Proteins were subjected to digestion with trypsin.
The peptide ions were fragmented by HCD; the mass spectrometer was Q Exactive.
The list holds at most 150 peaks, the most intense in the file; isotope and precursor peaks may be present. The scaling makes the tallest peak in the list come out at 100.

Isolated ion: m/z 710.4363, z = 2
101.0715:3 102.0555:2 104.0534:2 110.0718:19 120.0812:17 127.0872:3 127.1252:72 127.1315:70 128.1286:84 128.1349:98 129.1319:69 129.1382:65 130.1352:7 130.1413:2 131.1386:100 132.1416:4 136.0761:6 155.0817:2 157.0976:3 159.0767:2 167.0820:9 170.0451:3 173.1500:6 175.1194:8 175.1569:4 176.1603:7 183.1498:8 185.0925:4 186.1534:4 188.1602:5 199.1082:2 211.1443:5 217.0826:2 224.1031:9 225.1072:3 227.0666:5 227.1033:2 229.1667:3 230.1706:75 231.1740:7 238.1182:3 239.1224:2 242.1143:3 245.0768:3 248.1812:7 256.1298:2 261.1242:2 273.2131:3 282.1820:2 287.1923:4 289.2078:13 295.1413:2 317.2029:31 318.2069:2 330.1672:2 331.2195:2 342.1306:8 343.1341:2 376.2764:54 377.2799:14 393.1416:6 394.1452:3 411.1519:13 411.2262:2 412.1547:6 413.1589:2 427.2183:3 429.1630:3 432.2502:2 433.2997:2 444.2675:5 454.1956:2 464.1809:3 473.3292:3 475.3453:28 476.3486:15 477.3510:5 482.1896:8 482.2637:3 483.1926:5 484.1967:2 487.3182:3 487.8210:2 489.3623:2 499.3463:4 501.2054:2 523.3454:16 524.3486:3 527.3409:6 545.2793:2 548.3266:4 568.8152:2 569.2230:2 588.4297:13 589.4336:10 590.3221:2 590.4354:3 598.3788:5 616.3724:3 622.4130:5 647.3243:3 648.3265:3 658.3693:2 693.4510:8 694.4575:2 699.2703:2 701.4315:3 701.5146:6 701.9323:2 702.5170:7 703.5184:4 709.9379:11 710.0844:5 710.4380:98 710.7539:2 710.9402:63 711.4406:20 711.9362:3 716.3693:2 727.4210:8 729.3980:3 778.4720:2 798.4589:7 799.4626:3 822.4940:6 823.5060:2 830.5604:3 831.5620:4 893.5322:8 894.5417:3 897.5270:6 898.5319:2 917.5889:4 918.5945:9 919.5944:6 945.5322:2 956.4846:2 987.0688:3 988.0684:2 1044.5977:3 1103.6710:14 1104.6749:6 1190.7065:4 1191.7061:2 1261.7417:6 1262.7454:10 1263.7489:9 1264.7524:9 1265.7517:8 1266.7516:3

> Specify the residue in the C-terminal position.
K, lysine.

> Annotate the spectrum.
376.28 = y1+; 523.35 = y2+; 622.41 = y3+; 693.45 = y4+; 822.49 = y5+; 893.53 = y6+; 1103.67 = y8+; 317.20 = b1+; 527.34 = b3+; 598.38 = b4+; 727.42 = b5+; 798.46 = b6+; 897.53 = b7+; 1044.60 = b8+; 289.21 = a1+; 499.35 = a3+; 701.43 = prec-H2O++; 710.44 = prec++; 282.18 = internal PIA; 411.23 = internal PIAE; 482.26 = internal PIAEA; 102.06 = immonium E; 120.08 = immonium F; 230.17 = whole tag; 127.13 = reporter; 127.13 = reporter; 128.13 = reporter; 128.13 = reporter; 129.13 = reporter; 129.14 = reporter; 130.14 = reporter; 130.14 = reporter; 131.14 = reporter; 132.14 = reporter iso1; 231.17 = whole tag iso1; 318.21 = b1+ iso1; 377.28 = y1+ iso1; 524.35 = y2+ iso1; 694.46 = y4+ iso1; 701.93 = prec-H2O++ iso1; 710.94 = prec++ iso1; 711.44 = prec++ iso2; 711.94 = prec++ iso3; 799.46 = b6+ iso1; 894.54 = y6+ iso1; 898.53 = b7+ iso1; 1104.67 = y8+ iso1

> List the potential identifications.
(tmt)-SPIAEAVFK(tmt)
Posterior probability: 0.99

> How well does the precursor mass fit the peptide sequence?
The expected m/z is 710.4342, making the error +2.9 ppm.

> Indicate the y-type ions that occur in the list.
y1, y2, y3, y4, y5, y6 and y8.